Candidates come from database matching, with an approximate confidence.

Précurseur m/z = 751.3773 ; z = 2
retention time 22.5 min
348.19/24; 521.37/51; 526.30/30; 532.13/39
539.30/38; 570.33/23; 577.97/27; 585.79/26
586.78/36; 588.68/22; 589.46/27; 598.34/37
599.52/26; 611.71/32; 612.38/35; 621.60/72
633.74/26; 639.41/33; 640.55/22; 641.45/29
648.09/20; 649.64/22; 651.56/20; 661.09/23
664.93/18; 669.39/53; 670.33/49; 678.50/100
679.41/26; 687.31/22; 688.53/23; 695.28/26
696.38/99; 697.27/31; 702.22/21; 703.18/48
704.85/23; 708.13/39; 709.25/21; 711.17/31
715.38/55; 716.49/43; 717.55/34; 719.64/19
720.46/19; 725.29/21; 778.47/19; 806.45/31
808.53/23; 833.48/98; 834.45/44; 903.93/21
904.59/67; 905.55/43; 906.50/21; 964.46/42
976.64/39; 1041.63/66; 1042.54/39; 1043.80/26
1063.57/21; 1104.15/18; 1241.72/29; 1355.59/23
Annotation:
  526.30 y4
  639.41 y5 +L
  696.38 y6 +G
  833.48 y7 +H
  904.59 y8 +A
  1041.63 y9 +H
  521.37 y9(2+)
  577.97 y10(2+) +L
  1241.72 y11 +S
  621.60 y11(2+)
  703.18 y12(2+) +Y
  348.19 b3 +PYS
  598.34 b5 +LH
  669.39 b6 +A
  806.45 b7 +H
  976.64 b9 +GL
  1063.57 b10 +S
  1355.59 b12 +YE
  678.50 b12(2+)
  570.33 a5
  641.45 a6
  778.47 a7
  697.27 y6+i
  834.45 y7+i
  905.55 y8+i
  1042.54 y9+i
What it could be:
1. PYSLHAHGLSYEK, 0.99
Theoretical neutral mass: 1500.7361 Da
Matched intensity: 53%
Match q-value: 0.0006
Taxon: Homo sapiens
Precursor neutral mass: 1500.740 Da

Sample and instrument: Organism(s): Homo sapiens. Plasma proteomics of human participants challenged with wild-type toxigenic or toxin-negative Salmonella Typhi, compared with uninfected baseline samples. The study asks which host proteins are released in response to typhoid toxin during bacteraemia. Recorded for this sample: material: blood plasma, immunodepleted of 14 abundant proteins. Protease: trypsin. Instrument: LTQ Orbitrap Elite (fragmentation by CID). Fragments were measured at unit resolution, so match them within 0.5 m/z.